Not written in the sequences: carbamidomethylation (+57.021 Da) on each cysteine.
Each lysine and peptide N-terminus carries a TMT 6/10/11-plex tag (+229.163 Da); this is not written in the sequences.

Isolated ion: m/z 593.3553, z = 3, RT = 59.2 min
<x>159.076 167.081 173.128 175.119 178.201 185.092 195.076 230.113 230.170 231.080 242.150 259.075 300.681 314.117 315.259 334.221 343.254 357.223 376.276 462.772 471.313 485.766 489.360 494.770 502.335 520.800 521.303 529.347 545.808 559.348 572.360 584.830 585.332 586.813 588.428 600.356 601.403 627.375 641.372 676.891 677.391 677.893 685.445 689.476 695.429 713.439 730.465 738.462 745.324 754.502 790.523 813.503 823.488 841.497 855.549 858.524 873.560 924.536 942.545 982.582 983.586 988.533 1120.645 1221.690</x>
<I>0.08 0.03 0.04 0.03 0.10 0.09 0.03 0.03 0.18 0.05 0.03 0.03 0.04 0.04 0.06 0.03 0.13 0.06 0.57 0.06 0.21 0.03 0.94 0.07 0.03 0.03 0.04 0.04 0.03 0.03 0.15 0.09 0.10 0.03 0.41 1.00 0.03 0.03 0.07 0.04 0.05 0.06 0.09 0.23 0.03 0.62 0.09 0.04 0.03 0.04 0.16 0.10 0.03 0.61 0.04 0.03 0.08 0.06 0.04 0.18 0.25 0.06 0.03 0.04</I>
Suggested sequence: IQELQM[Oxidation]TTVLK [almost certain, 99%]
Chemical formula: C73[13C]8H142N16[15N]2O23S
Calculated monoisotopic mass: 1777.0425 Da
Share of listed intensity explained: 71%
Bonds covered: 10 of 10
Source protein: Threonine synthase-like 2 (Thnsl2, Q80W22)
Residues: 173-183
Organism: Mus musculus
Precursor neutral mass: 1777.044 Da
Assignments:
  376.28 y1 +K
  489.36 y2 +L
  588.43 y3 +V
  689.48 y4 +T
  790.52 y5 +T
  343.25 b1 +I
  471.31 b2 +Q
  600.36 b3 +E
  713.44 b4 +L
  841.50 b5 +Q
  988.53 b6 +M[Oxidation]
  873.56 y6-64
  695.43 b4-18
  823.49 b5-18
  924.54 b6-64
  315.26 a1
  572.36 a3
  685.45 a4
  813.50 a5
  242.15 int. LQ
  230.17 cleaved tag

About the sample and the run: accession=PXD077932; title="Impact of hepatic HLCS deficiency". The biological source of the sample is Mus musculus. Sample details: run type: fraction series; material: liver; genotype: Hlcs floxed; time: 24 h fasted; tmt mix: eGFP-injected control and iCre-injected Hlcs liver knockout; fraction: 9. The proteins underwent trypsin digestion. Mass spectrometer: Orbitrap Fusion Lumos. Fragmentation method: HCD.